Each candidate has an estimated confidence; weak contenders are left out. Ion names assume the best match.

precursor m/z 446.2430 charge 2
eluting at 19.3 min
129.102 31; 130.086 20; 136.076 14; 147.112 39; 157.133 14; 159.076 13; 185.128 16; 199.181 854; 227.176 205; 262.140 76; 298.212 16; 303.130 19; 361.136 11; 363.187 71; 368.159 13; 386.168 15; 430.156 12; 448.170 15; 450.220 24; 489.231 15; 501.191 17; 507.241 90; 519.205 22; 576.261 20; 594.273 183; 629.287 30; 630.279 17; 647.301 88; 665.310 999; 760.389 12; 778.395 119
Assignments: 147.112 y1, 262.140 y2, 363.187 y3, 450.220 y4, 507.241 y5, 594.273 y6, 665.310 y7, 778.395 y8, 227.176 b2, 298.212 b3, 129.102 y1-18, 130.086 y1-17, 489.231 y5-18, 576.261 y6-18, 647.301 y7-18, 760.389 y8-18, 199.181 a2, 157.133 internal IA-28, 159.076 internal AS, 185.128 internal IA, 303.130 internal ASGS, 361.136 internal GSTD
Best candidate: LIASGSTDK, 99%
Monoisotopic mass: 890.4709 Da
Mass error: +0.6 ppm
Intensity explained: 95%
Protein match: WAP domain-containing protein (RvY_12668-1, A0A1D1VKA0)
Observed mass: 890.471 Da
Stretches of unproven order: none

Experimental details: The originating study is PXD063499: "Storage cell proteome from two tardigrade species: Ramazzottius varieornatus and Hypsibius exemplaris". The study's record names Ramazzottius varieornatus and Hypsibius exemplaris. Digestion of the proteins employed trypsin. Mass spectrometer: Orbitrap Exploris 480. Fragmentation method: HCD.